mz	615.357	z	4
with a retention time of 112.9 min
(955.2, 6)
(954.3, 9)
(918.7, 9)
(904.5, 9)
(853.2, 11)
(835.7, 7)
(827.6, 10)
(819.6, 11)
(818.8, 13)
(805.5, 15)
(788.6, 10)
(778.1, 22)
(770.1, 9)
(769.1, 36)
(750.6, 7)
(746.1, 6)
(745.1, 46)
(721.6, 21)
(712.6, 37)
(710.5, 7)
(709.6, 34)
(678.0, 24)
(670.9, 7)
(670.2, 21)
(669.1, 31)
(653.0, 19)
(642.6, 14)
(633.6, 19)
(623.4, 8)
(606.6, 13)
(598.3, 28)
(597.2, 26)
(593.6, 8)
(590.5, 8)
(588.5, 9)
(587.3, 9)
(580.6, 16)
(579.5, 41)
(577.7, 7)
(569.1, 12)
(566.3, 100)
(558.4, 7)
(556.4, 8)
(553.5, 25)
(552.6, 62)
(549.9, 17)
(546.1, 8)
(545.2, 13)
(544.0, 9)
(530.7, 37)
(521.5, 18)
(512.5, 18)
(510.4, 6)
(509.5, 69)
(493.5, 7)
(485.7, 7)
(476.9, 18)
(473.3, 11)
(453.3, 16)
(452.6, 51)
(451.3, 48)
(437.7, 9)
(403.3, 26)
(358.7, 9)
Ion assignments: 451.3 y1 | 623.4 y3 | 521.5 y7²⁺ | 642.6 y9²⁺ | 678.0 y10²⁺ | 721.6 y11²⁺ | 778.1 y12²⁺ | 827.6 y13²⁺ | 805.5 b6 | 904.5 b7 | 653.0 b11²⁺ | 709.6 b12²⁺ | 745.1 b13²⁺ | 788.6 b14²⁺ | 918.7 b16²⁺ | 954.3 b17²⁺ | 558.4 b3-H2O | 544.0 b9-H2O²⁺ | 579.5 b10-H2O²⁺ | 853.2 b15-H2O²⁺ | 552.6 b9²⁺ or y2
Best hit: [+304.2071]-DGVSAAVISAELASFLATK[+304.2071]
Match confidence: 0.99
Modifications: a TMTpro tag on the N-terminus and a TMTpro tag on K19; Elemental formula: C98[13C]14H186N22[15N]4O34; Theoretical neutral mass: 2457.3976 Da; Matched intensity: 36%; Bond coverage: 12 of 18; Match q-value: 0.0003; From protein: Phosphopentomutase (PGM2, Q96G03); Location: 439-457; Residues the ladder does not order: D1-A6, F15-L16

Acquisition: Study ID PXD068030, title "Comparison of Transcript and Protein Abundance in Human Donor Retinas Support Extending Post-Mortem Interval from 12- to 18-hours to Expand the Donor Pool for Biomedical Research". The sample under study is from Homo sapiens. Recorded for this sample: material: retina (macular punch inferior to fovea); mixed in multiplex: post-mortem interval 12 h and 18 h, 7 donors; fraction: high pH fraction 32% acetonitrile. Digested with trypsin. Precursors were fragmented using CID; instrument: Orbitrap Eclipse. Expect fragment mass errors of up to 0.5 m/z.